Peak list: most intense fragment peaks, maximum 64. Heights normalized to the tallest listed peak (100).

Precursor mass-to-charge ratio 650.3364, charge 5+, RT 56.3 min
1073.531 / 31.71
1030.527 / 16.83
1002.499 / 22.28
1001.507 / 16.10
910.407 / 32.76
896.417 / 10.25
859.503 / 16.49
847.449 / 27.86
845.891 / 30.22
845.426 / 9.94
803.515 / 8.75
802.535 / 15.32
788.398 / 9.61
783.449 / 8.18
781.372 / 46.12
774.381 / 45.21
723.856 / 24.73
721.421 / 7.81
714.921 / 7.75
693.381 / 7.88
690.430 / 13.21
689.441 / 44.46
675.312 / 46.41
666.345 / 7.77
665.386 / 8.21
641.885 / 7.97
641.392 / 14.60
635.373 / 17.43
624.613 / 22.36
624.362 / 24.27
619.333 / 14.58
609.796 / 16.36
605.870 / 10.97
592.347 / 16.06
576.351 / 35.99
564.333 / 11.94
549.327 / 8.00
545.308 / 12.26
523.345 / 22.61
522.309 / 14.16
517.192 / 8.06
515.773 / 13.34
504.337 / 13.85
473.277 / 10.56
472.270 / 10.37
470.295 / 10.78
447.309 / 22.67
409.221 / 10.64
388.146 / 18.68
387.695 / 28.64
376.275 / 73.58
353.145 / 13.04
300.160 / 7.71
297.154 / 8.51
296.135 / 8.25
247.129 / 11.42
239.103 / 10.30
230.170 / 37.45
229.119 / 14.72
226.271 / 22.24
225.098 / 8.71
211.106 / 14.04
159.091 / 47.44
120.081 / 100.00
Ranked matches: {"[TMT6plex]-LSDVDRDGMLDDEEFALASHLIEAK[TMT6plex]": 0.99}
Mods: a TMT 6/10/11-plex tag on the N-terminus and a TMT 6/10/11-plex tag on K25
Calculated monoisotopic mass: 3246.6484 Da
Bond coverage: 17 of 24
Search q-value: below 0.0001
From protein: EH domain-containing protein 2 (EHD2, Q9NZN4)
Location: 492-516
Organism: Homo sapiens
Precursor neutral mass: 3246.646 Da
Order taken from the database: L1-D3, V4-D7, G8-M9, A18-S19
Fragment assignments:
1073.531 / 31.71 (?)
1030.527 / 16.83 (b7)
1002.499 / 22.28 (?)
1001.507 / 16.10 (?)
910.407 / 32.76 (b14^2)
896.417 / 10.25 (?)
859.503 / 16.49 (?)
847.449 / 27.86 (?)
845.891 / 30.22 (b13^2)
845.426 / 9.94 (?)
803.515 / 8.75 (?)
802.535 / 15.32 (y5)
788.398 / 9.61 (?)
783.449 / 8.18 (?)
781.372 / 46.12 (b12^2)
774.381 / 45.21 (?)
723.856 / 24.73 (b11^2)
721.421 / 7.81 (?)
714.921 / 7.75 (y11^2)
693.381 / 7.88 (?)
690.430 / 13.21 (?)
689.441 / 44.46 (y4)
675.312 / 46.41 (?)
666.345 / 7.77 (b10^2)
665.386 / 8.21 (?)
641.885 / 7.97 (?)
641.392 / 14.60 (y10^2)
635.373 / 17.43 (?)
624.613 / 22.36 (?)
624.362 / 24.27 (?)
619.333 / 14.58 (?)
609.796 / 16.36 (b9^2)
605.870 / 10.97 (y9^2)
592.347 / 16.06 (?)
576.351 / 35.99 (y3)
564.333 / 11.94 (?)
549.327 / 8.00 (y8^2)
545.308 / 12.26 (b3)
523.345 / 22.61 (?)
522.309 / 14.16 (?)
517.192 / 8.06 (?)
515.773 / 13.34 (b7^2)
504.337 / 13.85 (?)
473.277 / 10.56 (?)
472.270 / 10.37 (?)
470.295 / 10.78 (y6^2)
447.309 / 22.67 (y2)
409.221 / 10.64 (LASH internal)
388.146 / 18.68 (?)
387.695 / 28.64 (?)
376.275 / 73.58 (y1)
353.145 / 13.04 (?)
300.160 / 7.71 (?)
297.154 / 8.51 (?)
296.135 / 8.25 (ASH internal)
247.129 / 11.42 (?)
239.103 / 10.30 (?)
230.170 / 37.45 (whole tag)
229.119 / 14.72 (LD internal)
226.271 / 22.24 (?)
225.098 / 8.71 (SH internal)
211.106 / 14.04 (?)
159.091 / 47.44 (?)
120.081 / 100.00 (imm F)

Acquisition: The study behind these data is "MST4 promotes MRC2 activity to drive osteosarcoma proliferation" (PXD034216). Species sampled: Homo sapiens. Sample conditions: strain: SaOS-2; material: osteosarcoma cells; tmt mix: MST4 overexpression and empty vector control, three replicates each. The peptides result from digestion with trypsin. Fragmentation by HCD; spectra measured on Orbitrap Fusion.